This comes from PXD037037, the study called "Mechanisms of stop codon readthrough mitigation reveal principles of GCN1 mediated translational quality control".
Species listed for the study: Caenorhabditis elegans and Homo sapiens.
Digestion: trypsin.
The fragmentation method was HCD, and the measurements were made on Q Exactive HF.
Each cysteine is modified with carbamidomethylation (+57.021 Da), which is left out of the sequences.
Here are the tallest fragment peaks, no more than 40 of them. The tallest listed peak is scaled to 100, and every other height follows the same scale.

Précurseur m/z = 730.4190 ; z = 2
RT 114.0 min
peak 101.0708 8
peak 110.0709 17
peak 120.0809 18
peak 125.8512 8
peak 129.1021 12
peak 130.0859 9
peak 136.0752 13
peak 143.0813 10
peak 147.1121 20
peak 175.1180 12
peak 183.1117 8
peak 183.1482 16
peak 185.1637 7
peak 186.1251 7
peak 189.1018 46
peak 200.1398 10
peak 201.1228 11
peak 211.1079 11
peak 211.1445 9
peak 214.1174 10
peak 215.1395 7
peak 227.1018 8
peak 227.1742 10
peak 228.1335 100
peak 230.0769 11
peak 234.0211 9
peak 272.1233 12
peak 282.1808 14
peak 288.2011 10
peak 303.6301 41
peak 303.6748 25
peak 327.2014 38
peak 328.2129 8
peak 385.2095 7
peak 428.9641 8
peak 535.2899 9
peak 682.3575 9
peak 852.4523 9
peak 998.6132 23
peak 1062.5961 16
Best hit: LNVAPLAVFQM(+15.99)LK
How sure: 99%
Close rivals: -
Modified residues: oxidation on M11 | Monoisotopic mass: 1458.8269 Da | Cleavages seen: 6 of 12 | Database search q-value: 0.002 | Residues whose order the peaks leave open: L1-N2, P5-V8, Q10-L12
Annotated peaks: imm(Q) (101.0708) | imm(F) (120.0809) | y1-18 (129.1021) | y1-17 (130.0859) | y1 (147.1121) | a2 (200.1398) | b2-17 (211.1079) | b2 (228.1335) | int(APL) (282.1808) | b3 (327.2014) | y4 (535.2899) | y5 (682.3575) | y9 (1062.5961)